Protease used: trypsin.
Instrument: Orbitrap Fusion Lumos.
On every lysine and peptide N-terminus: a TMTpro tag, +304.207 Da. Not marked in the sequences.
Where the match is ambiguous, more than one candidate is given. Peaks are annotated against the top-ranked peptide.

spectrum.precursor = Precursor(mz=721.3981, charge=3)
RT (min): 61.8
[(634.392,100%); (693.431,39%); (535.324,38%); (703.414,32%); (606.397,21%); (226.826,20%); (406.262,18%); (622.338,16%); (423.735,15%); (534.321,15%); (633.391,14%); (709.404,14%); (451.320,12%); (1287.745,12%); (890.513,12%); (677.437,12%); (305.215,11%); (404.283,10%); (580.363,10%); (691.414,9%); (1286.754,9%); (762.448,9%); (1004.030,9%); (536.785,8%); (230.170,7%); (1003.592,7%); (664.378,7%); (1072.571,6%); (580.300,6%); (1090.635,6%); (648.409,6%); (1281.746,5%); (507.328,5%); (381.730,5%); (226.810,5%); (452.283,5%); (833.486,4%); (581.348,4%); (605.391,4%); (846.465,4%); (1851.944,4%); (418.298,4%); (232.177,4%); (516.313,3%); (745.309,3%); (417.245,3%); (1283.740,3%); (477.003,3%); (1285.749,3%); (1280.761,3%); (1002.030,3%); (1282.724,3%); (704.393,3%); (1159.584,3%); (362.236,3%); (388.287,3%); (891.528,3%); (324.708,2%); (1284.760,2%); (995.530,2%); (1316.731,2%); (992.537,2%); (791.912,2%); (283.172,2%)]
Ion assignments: y1 (451.320), y2 (580.363), y3 (709.404), y4 (846.465), y4(2+) (423.735), y6 (1072.571), y6(2+) (536.785), y7 (1159.584), y7(2+) (580.300), b1 (404.283), b2 (535.324), b3 (648.409), b4 (762.448), b5 (833.486), b6 (890.513), b7 (1003.592), b8 (1090.635), b10 (1316.731), b12(2+) (791.912), a2 (507.328), cleaved tag (305.215)
Leading candidate: VMLNAGLSPEHEEK
P(correct): 0.99
Mods: only the fixed ones; Monoisotopic mass: 2161.1698 Da; Error: +1.2 ppm; Explained intensity: 31%; Cleavages seen: 12 of 13; Stretches of unproven order: P9-E10